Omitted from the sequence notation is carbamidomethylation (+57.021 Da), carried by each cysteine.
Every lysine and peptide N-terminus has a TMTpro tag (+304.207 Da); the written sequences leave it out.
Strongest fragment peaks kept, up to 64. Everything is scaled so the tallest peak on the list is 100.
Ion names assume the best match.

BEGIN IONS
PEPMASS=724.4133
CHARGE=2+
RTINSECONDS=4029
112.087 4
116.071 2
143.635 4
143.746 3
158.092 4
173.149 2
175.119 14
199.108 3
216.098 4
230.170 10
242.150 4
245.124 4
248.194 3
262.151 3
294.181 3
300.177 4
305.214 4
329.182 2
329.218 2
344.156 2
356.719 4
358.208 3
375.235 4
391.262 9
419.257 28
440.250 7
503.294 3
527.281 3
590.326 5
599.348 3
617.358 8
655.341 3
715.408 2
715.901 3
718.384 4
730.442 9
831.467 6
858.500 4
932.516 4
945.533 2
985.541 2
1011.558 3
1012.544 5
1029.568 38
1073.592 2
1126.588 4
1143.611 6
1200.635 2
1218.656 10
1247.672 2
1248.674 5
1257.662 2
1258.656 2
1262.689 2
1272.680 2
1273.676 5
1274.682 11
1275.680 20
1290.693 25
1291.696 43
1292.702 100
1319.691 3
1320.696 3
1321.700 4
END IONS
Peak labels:
imm R-17 112.09
y1-17 158.09
y1 175.12
y2-17 245.12
y2 262.15
tag ion 305.21
LQS internal 329.18
QSQ internal 344.16
y3-17 358.21
y3 375.24
a1 391.26
b1 419.26
PTLQ internal 440.25
y4 503.29
PTLQS internal 527.28
y5 590.33
b3-18 599.35
b3 617.36
PTLQSQ internal 655.34
precursor-18^2 715.41
precursor-17^2 715.90
y6 718.38
b4 730.44
y7 831.47
b5 858.50
y8 932.52
b6 945.53
y9-18 1011.56
y9-17 1012.54
y9 1029.57
b7 1073.59
Peptide candidates:
- NPTLQSQLSR | 0.99
Modifications: only the fixed ones; Error: +0.4 ppm; Bonds covered: 9 of 9; Species: Homo sapiens; Order not shown by the fragments: none

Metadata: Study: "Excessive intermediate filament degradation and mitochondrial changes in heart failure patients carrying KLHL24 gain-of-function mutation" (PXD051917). The sample comes from Homo sapiens. Proteolytic enzyme: trypsin. Acquisition details: instrument Orbitrap Exploris 480, fragmentation HCD.